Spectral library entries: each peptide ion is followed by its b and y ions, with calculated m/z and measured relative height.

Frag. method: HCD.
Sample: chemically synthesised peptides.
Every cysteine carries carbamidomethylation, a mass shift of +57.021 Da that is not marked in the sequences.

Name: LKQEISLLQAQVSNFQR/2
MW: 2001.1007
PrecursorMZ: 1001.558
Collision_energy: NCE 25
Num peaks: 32
175.119 198 y1
242.186 198 b2
303.178 125 y2
370.245 208 b3
450.246 135 y3
499.287 270 b4
564.289 219 y4
612.372 520 b5
651.321 656 y5
699.404 219 b6
750.389 364 y6
812.488 448 b7
878.448 448 y7
880.968 156 y15²⁺
925.572 583 b8
945.016 177 y16²⁺
949.485 780 y8
1053.630 375 b9
1077.544 999 y9
1124.667 260 b10
1190.628 770 y10
1252.726 156 b11
1303.712 270 y11
1351.794 219 b12
1390.744 895 y12
1438.826 52 b13
1503.828 208 y13
1552.869 31 b14
1632.870 177 y14
1699.938 31 b15
1760.929 104 y15
1827.996 42 b16

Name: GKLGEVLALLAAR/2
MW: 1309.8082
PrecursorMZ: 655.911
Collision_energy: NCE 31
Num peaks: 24
175.119 60 y1
186.124 669 b2
246.156 40 y2
299.208 320 b3
317.193 90 y3
356.229 90 b4
430.277 140 y4
485.272 130 b5
543.361 170 y5
563.353 10 y11²⁺
584.340 190 b6
614.398 420 y6
627.401 110 y12²⁺
697.424 120 b7
727.482 619 y7
768.461 60 b8
826.551 460 y8
881.545 50 b9
955.594 180 y9
994.630 50 b10
1012.615 999 y10
1065.667 10 b11
1125.699 729 y11
1136.704 10 b12

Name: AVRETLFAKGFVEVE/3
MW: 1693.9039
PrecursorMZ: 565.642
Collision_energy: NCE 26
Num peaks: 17
148.060 999 y1
171.113 50 b2
247.129 300 y2
327.214 30 b3
376.171 20 y3
508.798 20 b9²⁺
537.309 50 b10²⁺
557.304 90 b5
610.843 90 b11²⁺
660.377 270 b12²⁺
670.388 170 b6
724.898 959 b13²⁺
774.433 719 b14²⁺
817.457 190 b7
878.462 30 y8
888.494 270 b8
1016.589 60 b9

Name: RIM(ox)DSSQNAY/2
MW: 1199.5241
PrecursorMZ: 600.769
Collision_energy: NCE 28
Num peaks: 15
182.081 599 y1
253.118 300 y2
270.192 60 b2
353.663 50 b6²⁺
367.161 50 y3
417.228 220 b3
417.692 110 b7²⁺
474.714 599 b8²⁺
510.232 869 b9²⁺
532.255 130 b4
619.287 370 b5
706.319 370 b6
834.377 999 b7
948.420 470 b8
1019.457 290 b9